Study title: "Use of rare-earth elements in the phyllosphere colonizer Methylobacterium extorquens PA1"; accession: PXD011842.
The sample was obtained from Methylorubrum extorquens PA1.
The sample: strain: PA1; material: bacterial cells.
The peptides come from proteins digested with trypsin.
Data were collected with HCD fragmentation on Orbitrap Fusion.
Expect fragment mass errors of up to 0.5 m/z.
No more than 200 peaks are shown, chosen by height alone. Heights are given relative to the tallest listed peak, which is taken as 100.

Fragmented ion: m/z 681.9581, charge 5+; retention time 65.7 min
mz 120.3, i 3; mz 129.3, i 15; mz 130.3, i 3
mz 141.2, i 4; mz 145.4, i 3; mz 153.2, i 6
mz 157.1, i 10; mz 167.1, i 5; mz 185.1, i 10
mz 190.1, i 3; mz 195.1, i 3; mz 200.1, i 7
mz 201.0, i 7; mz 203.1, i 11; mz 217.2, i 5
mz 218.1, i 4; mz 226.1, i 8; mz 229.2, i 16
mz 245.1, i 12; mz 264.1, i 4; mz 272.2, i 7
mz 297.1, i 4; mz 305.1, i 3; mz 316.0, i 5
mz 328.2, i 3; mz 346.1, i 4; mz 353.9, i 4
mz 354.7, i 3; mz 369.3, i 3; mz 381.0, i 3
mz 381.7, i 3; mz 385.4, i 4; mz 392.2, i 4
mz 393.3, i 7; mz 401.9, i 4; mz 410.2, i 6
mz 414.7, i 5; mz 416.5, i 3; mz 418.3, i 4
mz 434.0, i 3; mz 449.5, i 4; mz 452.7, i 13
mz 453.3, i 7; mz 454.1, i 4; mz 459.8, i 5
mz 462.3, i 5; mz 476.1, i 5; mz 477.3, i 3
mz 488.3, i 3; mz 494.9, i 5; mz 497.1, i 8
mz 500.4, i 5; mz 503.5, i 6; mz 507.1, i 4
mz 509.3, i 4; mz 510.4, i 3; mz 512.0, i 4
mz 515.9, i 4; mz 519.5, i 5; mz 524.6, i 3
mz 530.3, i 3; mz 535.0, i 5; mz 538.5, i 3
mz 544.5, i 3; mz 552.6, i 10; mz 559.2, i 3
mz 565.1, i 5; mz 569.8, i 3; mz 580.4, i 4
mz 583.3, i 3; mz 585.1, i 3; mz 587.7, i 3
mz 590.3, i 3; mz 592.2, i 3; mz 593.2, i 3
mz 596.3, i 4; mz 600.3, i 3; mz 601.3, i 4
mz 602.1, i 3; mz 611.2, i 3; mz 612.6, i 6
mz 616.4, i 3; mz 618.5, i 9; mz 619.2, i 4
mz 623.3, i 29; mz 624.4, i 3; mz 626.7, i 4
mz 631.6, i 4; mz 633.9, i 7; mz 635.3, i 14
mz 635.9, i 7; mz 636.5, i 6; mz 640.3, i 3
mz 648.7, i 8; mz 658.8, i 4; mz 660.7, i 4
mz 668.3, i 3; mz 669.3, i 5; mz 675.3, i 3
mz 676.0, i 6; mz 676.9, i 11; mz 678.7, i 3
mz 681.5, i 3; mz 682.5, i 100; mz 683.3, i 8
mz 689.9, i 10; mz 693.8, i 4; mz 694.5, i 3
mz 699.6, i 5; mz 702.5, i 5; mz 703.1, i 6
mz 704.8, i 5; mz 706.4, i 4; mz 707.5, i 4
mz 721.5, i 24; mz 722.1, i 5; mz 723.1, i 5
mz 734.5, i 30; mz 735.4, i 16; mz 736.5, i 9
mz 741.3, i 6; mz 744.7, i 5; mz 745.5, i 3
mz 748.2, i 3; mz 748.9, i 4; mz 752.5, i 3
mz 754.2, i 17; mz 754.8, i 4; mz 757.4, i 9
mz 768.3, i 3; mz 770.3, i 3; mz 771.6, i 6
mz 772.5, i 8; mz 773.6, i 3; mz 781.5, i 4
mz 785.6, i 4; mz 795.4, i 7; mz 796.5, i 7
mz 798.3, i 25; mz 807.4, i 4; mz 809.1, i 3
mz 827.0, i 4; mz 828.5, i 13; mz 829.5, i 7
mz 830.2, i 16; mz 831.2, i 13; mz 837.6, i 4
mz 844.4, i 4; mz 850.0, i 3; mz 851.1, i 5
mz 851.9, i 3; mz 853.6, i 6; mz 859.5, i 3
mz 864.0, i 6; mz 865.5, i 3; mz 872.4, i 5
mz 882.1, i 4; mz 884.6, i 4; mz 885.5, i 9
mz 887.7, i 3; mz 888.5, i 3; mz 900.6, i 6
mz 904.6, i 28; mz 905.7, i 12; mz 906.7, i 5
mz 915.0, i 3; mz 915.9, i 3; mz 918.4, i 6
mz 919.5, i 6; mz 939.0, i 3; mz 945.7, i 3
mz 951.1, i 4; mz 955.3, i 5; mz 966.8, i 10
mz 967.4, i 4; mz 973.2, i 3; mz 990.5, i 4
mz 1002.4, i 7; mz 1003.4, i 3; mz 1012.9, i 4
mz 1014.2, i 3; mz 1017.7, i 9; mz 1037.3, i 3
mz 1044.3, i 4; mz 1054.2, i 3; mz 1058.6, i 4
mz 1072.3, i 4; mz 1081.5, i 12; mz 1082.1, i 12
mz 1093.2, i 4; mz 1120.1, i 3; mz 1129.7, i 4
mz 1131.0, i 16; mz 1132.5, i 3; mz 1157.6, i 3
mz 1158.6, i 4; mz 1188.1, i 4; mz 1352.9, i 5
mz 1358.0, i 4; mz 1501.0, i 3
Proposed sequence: SGAGHPGAVPSPMVGTAYLRPSPDAKPFIEIGTK
Chance of being right: 0.90
Modifications: none
Monoisotopic mass: 3404.7551 Da
Error: -0.3 ppm
Explained intensity: 24%
Bonds covered: 14 of 33
Order not fixed by the main ion series: S1-H5, G7-A8, P10-S11, P12-M13, G15-A17, Y18-L19, R20-D24, A25-K26, F28-E30, G32-K34
Peak annotations: 129.3 = y1-H2O; 245.1 = a4 or b6-H2O^2+; 305.1 = y3; 410.2 = b5; 418.3 = y4; 507.1 = b6; 552.6 = y10^2+; 623.3 = b14^2+; 635.3 = b8; 721.5 = y20^3+; 734.5 = b9; 735.4 = b9 isotope; 754.2 = y21^3+; 807.4 = y7; 828.5 = y15^2+; 830.2 = y23^3+; 904.6 = y8; 905.7 = y8 isotope; 918.4 = b11; 966.8 = y17^2+; 1081.5 = y20^2+; 1131.0 = y21^2+